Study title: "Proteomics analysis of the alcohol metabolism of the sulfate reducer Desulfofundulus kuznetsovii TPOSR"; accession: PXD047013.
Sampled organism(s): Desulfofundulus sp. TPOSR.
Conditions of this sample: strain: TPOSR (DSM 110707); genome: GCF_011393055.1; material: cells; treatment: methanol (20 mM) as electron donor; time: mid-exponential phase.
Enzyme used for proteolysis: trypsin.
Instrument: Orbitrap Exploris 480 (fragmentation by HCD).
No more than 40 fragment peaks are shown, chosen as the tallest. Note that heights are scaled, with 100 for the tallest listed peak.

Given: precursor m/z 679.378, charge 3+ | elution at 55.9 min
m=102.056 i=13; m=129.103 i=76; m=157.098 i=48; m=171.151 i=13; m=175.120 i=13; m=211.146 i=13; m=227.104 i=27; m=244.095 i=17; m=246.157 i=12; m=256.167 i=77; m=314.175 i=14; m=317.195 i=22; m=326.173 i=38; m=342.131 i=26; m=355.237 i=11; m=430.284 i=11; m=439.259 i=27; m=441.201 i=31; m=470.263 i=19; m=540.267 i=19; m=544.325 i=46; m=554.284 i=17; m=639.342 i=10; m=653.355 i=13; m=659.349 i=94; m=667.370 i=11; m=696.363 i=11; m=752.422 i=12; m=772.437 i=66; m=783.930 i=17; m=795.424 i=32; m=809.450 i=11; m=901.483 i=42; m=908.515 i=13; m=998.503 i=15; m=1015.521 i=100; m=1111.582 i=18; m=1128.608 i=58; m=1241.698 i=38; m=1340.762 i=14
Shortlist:
1. GVVVDPEVLLNELDNLAAR 99%
Modifications: none
Formula: C89H150N24O30
Intensity explained: 90%
Protein match: Adenylosuccinate synthetase (purA, A0A1M6D4E7)
Residues: 71-89
Peptide ends: one end was not made by the enzyme
Peak identities: 1015.52 [y(9)+]; 659.35 [y(6)+]; 256.17 [b(3)+]; 129.10 [a(2)+]; 772.44 [y(7)+]; 1128.61 [y(10)+]; 157.10 [b(2)+]; 544.33 [y(5)+]; 901.48 [y(8)+]; 1241.70 [y(11)+]; 326.17 [int. PEV]; 795.42 [b(8)+]; 441.20 [int. VDPE]; 227.10 [int. PE]; 439.26 [int. PEVL]; 342.13 [int. DPE]; 317.20 [y(3)+]; 470.26 [b(5)+]; 1111.58 [y(10)-NH3+]; 783.93 [y(14)++]; 244.10 [int. NE]; 998.50 [y(9)-NH3+]; 314.18 [int. VVD]; 1340.76 [y(12)+]; 175.12 [y(1)+]; 908.52 [b(9)+]; 102.06 [Imm-E]; 246.16 [y(2)+]; 430.28 [y(4)+]; 355.24 [b(4)+]; 696.36 [b(7)+]